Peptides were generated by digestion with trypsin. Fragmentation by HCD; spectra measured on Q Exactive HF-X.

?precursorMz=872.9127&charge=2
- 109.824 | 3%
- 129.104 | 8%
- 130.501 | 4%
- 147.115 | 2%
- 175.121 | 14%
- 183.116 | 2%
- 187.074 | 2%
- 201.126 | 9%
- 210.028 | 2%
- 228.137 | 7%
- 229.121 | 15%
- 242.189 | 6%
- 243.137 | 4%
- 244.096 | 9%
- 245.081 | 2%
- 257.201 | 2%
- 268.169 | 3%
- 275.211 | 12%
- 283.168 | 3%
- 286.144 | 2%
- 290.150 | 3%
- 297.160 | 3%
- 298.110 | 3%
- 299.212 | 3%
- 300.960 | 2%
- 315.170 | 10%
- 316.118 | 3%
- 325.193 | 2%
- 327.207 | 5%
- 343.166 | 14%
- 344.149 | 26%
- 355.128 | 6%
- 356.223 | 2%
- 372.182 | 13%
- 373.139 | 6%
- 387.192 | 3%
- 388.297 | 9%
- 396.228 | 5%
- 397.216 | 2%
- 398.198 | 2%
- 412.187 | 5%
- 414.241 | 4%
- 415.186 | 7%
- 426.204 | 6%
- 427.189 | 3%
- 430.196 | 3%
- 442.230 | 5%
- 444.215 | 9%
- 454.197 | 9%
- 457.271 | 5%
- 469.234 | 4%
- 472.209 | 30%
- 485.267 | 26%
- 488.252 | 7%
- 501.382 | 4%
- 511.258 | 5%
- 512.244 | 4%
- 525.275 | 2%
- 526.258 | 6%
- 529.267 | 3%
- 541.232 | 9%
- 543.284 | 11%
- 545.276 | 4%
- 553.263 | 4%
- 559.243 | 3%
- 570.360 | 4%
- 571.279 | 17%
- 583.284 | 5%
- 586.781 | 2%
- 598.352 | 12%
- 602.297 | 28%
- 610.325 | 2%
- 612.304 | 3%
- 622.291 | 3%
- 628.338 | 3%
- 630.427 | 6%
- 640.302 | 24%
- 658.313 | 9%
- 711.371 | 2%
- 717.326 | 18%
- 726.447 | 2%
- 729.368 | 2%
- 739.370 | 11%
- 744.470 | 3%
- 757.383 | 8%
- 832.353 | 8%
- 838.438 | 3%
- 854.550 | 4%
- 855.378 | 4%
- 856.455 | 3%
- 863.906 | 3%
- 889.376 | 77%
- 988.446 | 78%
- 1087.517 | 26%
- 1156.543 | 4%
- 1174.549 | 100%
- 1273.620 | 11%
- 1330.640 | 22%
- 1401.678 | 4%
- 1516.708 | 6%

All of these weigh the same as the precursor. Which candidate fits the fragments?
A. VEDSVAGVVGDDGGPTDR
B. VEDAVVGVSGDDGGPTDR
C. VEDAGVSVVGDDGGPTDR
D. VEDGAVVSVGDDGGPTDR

C: VEDAGVSVVGDDGGPTDR. In terms of matched b and y ions, the counts are 17 for A, 15 for B, 23 for C and 19 for D.

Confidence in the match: 0.99
Assigned peaks: 175.12 y1 | 187.07 internal DA | 201.13 a2 | 228.14 internal AGV | 229.12 b2 | 244.10 internal DAG | 245.08 internal ED | 290.15 y2 | 298.11 internal EDA-H2O | 315.17 internal AGVS | 316.12 internal EDA | 343.17 internal DAGV | 344.15 b3 | 373.14 internal EDAG | 387.19 a4 | 415.19 b4 | 444.22 a5 | 454.20 b5-H2O | 472.21 b5 | 488.25 y4 | 543.28 a6 | 545.28 y5 | 571.28 b6 | 602.30 y6 | 640.30 b7-H2O | 658.31 b7 | 717.33 y7 | 739.37 b8-H2O | 757.38 b8 | 832.35 y8 | 838.44 b9-H2O | 856.46 b9 | 863.91 p-H2O^2 | 889.38 y9 | 988.45 y10 | 1087.52 y11 | 1156.54 y12-H2O | 1174.55 y12 | 1273.62 y13 | 1330.64 y14 | 1401.68 y15 | 1516.71 y16